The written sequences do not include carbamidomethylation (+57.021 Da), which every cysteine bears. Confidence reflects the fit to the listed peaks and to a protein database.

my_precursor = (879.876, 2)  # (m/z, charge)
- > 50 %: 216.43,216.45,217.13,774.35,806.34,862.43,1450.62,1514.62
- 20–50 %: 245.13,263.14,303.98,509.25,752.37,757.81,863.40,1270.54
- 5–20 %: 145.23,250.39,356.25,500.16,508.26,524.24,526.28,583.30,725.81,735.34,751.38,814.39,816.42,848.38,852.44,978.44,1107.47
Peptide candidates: {"FPPM[+15.9949]YEENSRDNPF": "80%", "FPP[+15.9949]MYEENSRDNPF": "20%"}
Positional isomers that this scan does not fully resolve.
Source protein: Secretogranin-2 (SCG2, P20616)
Location: 165-178
Fragment ions, assuming the first: [(263.14, "y2"), (735.34, "y6"), (978.44, "y8"), (1107.47, "y9"), (1270.54, "y10"), (1514.62, "y12"), (757.81, "y12 2+"), (806.34, "y13 2+"), (245.13, "b2"), (1450.62, "y12-CH4SO"), (725.81, "y12-CH4SO 2+"), (217.13, "a2")]

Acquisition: Species: Bos taurus. Recorded for this sample: material: hypothalamic arcuate nucleus. Digestion: trypsin. MS/MS on Q Exactive HF, fragmentation by HCD.